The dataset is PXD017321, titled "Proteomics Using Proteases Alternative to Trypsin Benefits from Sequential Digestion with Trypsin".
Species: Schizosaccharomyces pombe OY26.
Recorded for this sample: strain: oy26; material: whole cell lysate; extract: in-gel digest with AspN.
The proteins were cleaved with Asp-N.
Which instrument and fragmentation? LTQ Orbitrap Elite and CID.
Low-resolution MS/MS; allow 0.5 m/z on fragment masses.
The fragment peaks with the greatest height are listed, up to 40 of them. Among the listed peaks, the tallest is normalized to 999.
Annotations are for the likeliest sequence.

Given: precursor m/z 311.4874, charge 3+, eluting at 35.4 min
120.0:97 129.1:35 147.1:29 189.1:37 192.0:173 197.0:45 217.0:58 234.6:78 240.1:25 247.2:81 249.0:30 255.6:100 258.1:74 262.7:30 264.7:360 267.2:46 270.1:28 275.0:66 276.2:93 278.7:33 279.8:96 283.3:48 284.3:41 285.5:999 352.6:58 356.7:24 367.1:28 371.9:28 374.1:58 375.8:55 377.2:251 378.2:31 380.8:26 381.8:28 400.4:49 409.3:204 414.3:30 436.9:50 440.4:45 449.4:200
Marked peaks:
120.0 → imm F
147.1 → y1
276.2 → y2
377.2 → y3
378.2 → y3 M+1
409.3 → y7++ or b4
Best hit: DGHVFTEK 0.99
Mods: none; Theoretical neutral mass: 931.4399 Da; Error: +0.5 ppm; Backbone bonds with an ion: 3 of 7; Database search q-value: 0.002; Taxon: Schizosaccharomyces pombe; Order taken from the database: D1-F5